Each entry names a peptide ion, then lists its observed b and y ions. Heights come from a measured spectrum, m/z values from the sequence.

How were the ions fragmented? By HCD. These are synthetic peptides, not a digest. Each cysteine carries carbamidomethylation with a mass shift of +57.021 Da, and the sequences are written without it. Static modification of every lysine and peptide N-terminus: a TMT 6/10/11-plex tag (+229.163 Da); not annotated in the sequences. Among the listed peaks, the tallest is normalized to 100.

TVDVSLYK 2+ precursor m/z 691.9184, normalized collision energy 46
331.22	44	b1
376.28	23	y1
430.29	13	b2
539.34	17	y2
545.31	100	b3
644.38	17	b4
652.42	6	y3
731.41	20	b5
739.46	8	y4
838.52	2	y5
844.50	2	b6
953.55	2	y6

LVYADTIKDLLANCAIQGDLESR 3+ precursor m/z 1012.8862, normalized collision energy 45
175.12	31	y1
262.15	63	y2
343.25	100	b1
391.19	5	y3
442.32	62	b2
504.28	64	y4
605.39	28	b3
619.30	5	y5
676.33	7	y6
676.42	11	b4
681.92	4	b8(2+)
739.44	42	b9(2+)
791.45	44	b5
795.98	12	b10(2+)
804.38	8	y7
852.52	7	b11(2+)
888.04	3	b12(2+)
892.50	16	b6
917.47	9	y8
945.06	4	b13(2+)
988.51	6	y9
1005.58	8	b7
1148.54	7	y10
1262.58	4	y11
1323.73	4	b20(2+)
1333.62	12	y12
1446.70	7	y13
1559.78	12	y14
1674.81	3	y15

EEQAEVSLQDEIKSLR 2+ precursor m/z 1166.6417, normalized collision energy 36
175.12	32	y1
288.20	6	y2
359.21	47	b1
375.24	13	y3
488.26	64	b2
616.31	52	b3
687.35	41	b4
732.49	13	y4
758.95	6	y11(2+)
816.39	100	b5
845.58	24	y5
915.46	54	b6
923.02	10	y14(2+)
974.62	99	y6
979.53	16	b13(2+)
1002.49	30	b7
1023.04	9	b14(2+)
1079.59	21	b15(2+)
1089.65	23	y7
1115.58	7	b8
1217.71	24	y8
1330.79	19	y9
1358.66	34	b10
1417.82	53	y10
1487.71	7	b11
1516.89	32	y11
1600.79	7	b12
1645.93	12	y12
1716.97	13	y13

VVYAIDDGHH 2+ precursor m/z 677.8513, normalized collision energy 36
156.08	100	y1
293.14	4	y2
329.24	34	b1
350.16	8	y3
428.31	32	b2
465.18	6	y4
580.21	3	y5
591.37	29	b3
600.32	5	b9(2+)
662.41	43	b4
693.30	1	y6
775.49	15	b5
890.52	14	b6
927.40	2	y8
1005.55	22	b7
1026.46	2	y9
1062.57	27	b8
1199.63	7	b9

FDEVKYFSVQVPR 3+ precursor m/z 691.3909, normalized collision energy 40
175.12	82	y1
272.17	50	y2
377.24	36	b1
492.27	100	b2
539.32	77	b5(2+)
620.85	45	b6(2+)
621.31	45	b3
676.90	18	y9(2+)
694.39	45	b7(2+)
726.43	36	y10(2+)
737.90	86	b8(2+)
787.44	41	b9(2+)
790.95	23	y11(2+)
832.47	41	y7
848.47	36	y12(2+)
851.47	64	b10(2+)
949.53	23	b12(2+)
995.53	41	y8

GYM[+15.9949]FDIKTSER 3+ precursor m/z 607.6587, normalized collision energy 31
175.12	27	y1
287.19	3	b1
304.16	1	y2
391.19	3	y3
425.25	2	y5(2+)
450.26	4	b2
481.80	100	y6(2+)
492.24	3	y4
539.31	2	y7(2+)
597.29	5	b3
612.84	4	y8(2+)
665.37	8	b7(2+)
686.36	1	y9(2+)
715.89	5	b8(2+)
744.36	1	b4
759.41	4	b9(2+)
767.89	2	y10(2+)
823.93	20	b10(2+)
849.50	1	y5
859.39	24	b5
962.58	1	y6

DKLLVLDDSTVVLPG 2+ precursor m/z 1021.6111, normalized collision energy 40
173.09	44	y2
286.18	4	y3
345.20	12	b1
628.40	60	b7(2+)
685.92	100	b8(2+)
702.46	8	b2
729.43	43	b9(2+)
779.96	14	b10(2+)
815.54	11	b3
829.49	1	b11(2+)
928.62	14	b4
1027.69	11	b5
1140.78	3	b6
1255.80	4	b7
1370.83	4	b8
1457.86	2	b9
1558.91	1	b10

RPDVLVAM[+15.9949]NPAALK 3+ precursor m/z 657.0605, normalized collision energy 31
299.68	28	b3(2+)
349.21	3	b4(2+)
364.75	51	y5(2+)
376.28	54	y1
386.27	4	b1
405.76	20	b5(2+)
421.77	4	y6(2+)
455.29	31	b6(2+)
489.36	52	y2
490.81	46	b7(2+)
495.29	2	y7(2+)
560.40	80	y3
564.33	56	b8(2+)
598.35	9	b3
621.35	100	b9(2+)
631.43	40	y4
669.87	13	b10(2+)
705.39	29	b11(2+)
728.49	97	y5
740.91	20	b12(2+)
810.50	9	b5
842.53	20	y6
909.57	12	b6
980.61	12	b7
989.57	3	y7
1127.64	5	b8
1241.69	9	b9

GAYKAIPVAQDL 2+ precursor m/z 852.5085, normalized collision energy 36
132.10	4	y1
247.13	3	y2
287.19	2	b1
358.23	4	b2
375.19	3	y3
446.22	2	y4
521.29	3	b3
531.84	100	b6(2+)
580.37	7	b7(2+)
629.90	31	b8(2+)
642.35	7	y6
665.42	12	b9(2+)
729.45	5	b10(2+)
786.96	11	b11(2+)
878.55	9	b4
949.59	16	b5
1062.67	13	b6
1258.79	2	b8

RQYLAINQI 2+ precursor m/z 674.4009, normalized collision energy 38
132.10	7	y1
260.16	12	y2
374.20	7	y3
386.27	13	b1
395.74	32	b4(2+)
431.26	100	b5(2+)
487.80	45	b6(2+)
514.33	5	b2
544.82	89	b7(2+)
608.85	44	b8(2+)
677.39	9	b3
790.48	18	b4
861.51	60	b5
974.60	21	b6
1088.64	29	b7
1216.70	2	b8

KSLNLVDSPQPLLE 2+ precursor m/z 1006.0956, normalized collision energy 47
148.06	32	y1
261.14	64	y2
471.28	10	y4
587.43	68	b1
614.89	100	b7(2+)
658.40	13	b8(2+)
674.46	32	b2
787.54	19	b3
901.59	87	b4
1014.67	23	b5
1113.74	10	b6
1228.77	23	b7